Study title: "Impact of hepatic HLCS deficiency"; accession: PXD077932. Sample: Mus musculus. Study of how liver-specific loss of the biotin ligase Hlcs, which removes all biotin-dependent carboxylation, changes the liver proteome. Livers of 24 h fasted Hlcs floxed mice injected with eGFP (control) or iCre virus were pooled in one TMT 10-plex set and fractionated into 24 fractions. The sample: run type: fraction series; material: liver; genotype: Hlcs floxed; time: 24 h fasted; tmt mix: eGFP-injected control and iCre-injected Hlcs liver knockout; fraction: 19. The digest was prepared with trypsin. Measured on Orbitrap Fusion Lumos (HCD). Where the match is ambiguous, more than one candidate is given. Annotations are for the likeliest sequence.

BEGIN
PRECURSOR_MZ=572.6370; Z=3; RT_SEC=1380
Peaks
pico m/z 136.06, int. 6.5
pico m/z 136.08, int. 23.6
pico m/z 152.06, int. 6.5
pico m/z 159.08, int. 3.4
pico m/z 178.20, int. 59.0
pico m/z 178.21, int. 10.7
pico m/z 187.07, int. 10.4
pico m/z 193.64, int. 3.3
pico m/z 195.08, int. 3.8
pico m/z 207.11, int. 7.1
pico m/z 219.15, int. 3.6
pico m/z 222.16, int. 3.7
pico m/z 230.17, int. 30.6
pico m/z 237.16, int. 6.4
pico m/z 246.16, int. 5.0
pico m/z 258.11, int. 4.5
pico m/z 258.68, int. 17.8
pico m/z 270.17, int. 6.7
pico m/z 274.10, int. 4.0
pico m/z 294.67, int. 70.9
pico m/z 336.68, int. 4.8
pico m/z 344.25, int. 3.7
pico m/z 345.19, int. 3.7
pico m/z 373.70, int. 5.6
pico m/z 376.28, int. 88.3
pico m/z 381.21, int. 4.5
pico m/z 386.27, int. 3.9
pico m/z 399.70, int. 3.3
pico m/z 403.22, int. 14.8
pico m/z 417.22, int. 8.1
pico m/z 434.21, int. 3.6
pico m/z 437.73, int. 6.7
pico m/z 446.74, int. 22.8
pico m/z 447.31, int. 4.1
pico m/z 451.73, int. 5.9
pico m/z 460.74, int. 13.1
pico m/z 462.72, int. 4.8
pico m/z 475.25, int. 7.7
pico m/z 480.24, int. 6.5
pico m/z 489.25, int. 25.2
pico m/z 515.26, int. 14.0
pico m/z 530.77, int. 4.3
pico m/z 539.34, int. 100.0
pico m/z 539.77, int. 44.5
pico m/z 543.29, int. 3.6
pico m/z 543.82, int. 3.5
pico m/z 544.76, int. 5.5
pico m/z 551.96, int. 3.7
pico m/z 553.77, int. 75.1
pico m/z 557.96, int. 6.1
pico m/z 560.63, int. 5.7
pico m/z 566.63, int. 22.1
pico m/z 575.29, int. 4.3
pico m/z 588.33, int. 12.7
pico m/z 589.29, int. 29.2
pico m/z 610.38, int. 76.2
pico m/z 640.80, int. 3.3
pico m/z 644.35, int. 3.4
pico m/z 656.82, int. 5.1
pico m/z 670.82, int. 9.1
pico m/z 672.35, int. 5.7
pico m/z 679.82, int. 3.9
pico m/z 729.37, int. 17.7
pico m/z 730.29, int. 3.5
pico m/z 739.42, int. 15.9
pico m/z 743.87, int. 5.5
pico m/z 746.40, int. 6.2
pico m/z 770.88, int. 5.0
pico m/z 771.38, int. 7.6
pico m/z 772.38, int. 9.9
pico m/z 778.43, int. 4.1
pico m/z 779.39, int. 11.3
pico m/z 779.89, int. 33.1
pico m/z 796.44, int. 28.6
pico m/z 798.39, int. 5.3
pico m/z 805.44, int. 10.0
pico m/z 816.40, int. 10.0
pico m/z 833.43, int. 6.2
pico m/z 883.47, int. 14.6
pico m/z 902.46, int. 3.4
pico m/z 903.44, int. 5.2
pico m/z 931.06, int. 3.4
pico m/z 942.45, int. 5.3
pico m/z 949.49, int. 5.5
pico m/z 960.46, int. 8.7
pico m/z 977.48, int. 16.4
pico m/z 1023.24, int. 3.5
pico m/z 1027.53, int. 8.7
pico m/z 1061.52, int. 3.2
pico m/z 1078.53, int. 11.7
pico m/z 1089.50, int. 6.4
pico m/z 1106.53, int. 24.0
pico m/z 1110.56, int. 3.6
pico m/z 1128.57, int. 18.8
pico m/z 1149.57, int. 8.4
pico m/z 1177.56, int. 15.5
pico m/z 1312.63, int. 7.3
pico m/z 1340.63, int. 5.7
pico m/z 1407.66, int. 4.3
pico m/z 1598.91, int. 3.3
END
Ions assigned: y1 (376.28); y2 (539.34); y2^2 (270.17); y3 (610.38); y4 (739.42); y5 (796.44); y6 (883.47); y8 (1027.53); y9 (1128.57); b1 (386.27); b1^2 (193.64); b2^2 (237.16); b3 (588.33); b3^2 (294.67); b4^2 (345.19); b5 (746.40); b5^2 (373.70); b6 (833.43); b6^2 (417.22); b7^2 (460.74); b8 (977.48); b8^2 (489.25); b9 (1106.53); b9^2 (553.77); b10 (1177.56); b10^2 (589.29); b11 (1340.63); b11^2 (670.82); y5-H2O (778.43); y9-H2O (1110.56); y11-H2O (1312.63); y11-H2O^2 (656.82); b4-NH3 (672.35); b4-NH3^2 (336.68); b5-NH3 (729.37); b6-NH3 (816.40); b7-H2O (902.46); b7-NH3 (903.44); b7-H2O^2 (451.73); b8-NH3 (960.46); b8-H2O^2 (480.24); b9-NH3 (1089.50); b9-H2O^2 (544.76); a6 (805.44); a8 (949.49); a9 (1078.53); a10 (1149.57); prec-H2O^3 (566.63); internal TG (159.08); internal GE (187.07); internal GEA (258.11); internal DTG (274.10); imm(Y) (136.08); tag ion (230.17)
Match: [TMT6plex]-RSDTGSSGEAYK[TMT6plex]
Conf.: near certain, 99%
Calculated mass: 1714.8892 Da
Explained intensity: 70%
Species: Mus musculus
Measured neutral mass: 1714.889 Da